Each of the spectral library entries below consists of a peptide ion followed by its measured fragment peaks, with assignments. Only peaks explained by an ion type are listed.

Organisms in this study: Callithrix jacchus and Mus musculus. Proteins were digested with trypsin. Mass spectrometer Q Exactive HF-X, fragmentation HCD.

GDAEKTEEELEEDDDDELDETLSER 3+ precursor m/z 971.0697
201.122	7	internal-LS
215.138	8	internal-TL
231.060	8	internal-DD
241.081	9	internal-EE-H2O
243.133	20	internal-EL
245.076	11	internal-ED
259.091	12	internal-EE
304.161	12	y2
330.164	10	internal-LSE
346.086	8	internal-DDD
372.174	6	internal-EEL
373.133	9	b4
391.193	55	y3
461.113	6	internal-DDDD
501.229	8	b5
504.276	26	y4
602.278	10	b6
605.324	41	y5
713.310	7	b7-H2O
716.361	6	y6-H2O
731.319	12	b7
734.367	41	y6
831.387	8	y7-H2O
832.362	7	y7-NH3
849.393	100	y7
860.363	16	b8
962.477	66	y8
989.403	36	b9
1073.510	11	y9-H2O
1084.481	7	b10-H2O
1102.484	25	b10
1206.545	24	y10
1231.526	19	b11
1321.569	20	y11
1360.563	8	b12
1551.627	22	y13
1680.665	12	y14
Match probability: 99%

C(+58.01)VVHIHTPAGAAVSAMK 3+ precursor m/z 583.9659
129.102	100	y1-H2O
130.086	15	y1-NH3
134.027	20	a1
147.113	25	y1
200.103	9	internal-AGA
226.118	29	internal-PAG
233.095	45	a2
242.150	9	internal-AAV
261.090	17	b2
297.156	11	internal-PAGA
436.222	11	y4
451.742	14	y10²⁺
497.216	12	b4
518.267	19	y5-NH3
610.300	11	b5
734.388	22	y8
805.424	16	y9
902.477	18	y10
Match probability: 99%

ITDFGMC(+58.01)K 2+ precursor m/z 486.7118
74.060	3	T immonium
84.081	5	K-NH3 immonium
86.097	100	L/I immonium
104.053	2	M immonium
120.081	9	F immonium
129.102	6	y1-H2O
130.086	3	y1-NH3
147.113	4	y1
187.144	13	a2
197.128	2	b2-H2O
215.138	6	b2
263.102	1	internal-DF
290.117	2	y2-H2O
308.126	10	y2
320.122	4	internal-DFG
439.169	2	y3
496.186	5	y4
643.254	6	y5
758.282	7	y6
859.330	5	y7
Match probability: 99%

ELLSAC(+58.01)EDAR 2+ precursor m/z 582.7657
84.045	20	E-H2O immonium
86.097	100	L/I immonium
102.055	13	a1
112.087	6	R-NH3 immonium
158.093	9	y1-NH3
175.119	29	y1
215.139	52	a2
225.122	8	b2-H2O
243.134	26	b2
246.155	21	y2
651.237	12	y5
722.271	12	y6
809.308	28	y7
922.391	12	y8
Match probability: 99%

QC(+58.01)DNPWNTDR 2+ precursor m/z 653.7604
101.071	21	a1
112.087	4	R-NH3 immonium
175.119	56	y1
216.098	4	internal-NT
230.077	13	internal-DN
256.144	8	internal-PW-CO
262.085	16	a2
272.070	8	b2-H2O
273.053	16	b2-NH3
284.138	8	internal-PW
290.081	7	b2
290.145	10	y2
387.095	12	b3-H2O
388.083	7	b3-NH3
391.192	22	y3
394.687	12	y6²⁺
398.182	4	internal-NPW
405.106	4	b3
488.211	7	y4-NH3
501.140	15	b4-H2O
502.124	18	b4-NH3
505.237	42	y4
599.175	5	b5-NH3
644.750	21	p-H2O²⁺
674.284	7	y5-NH3
691.315	27	y5
771.339	9	y6-NH3
788.367	100	y6
902.408	18	y7
1017.435	20	y8
1178.447	7	y9
Match probability: 99%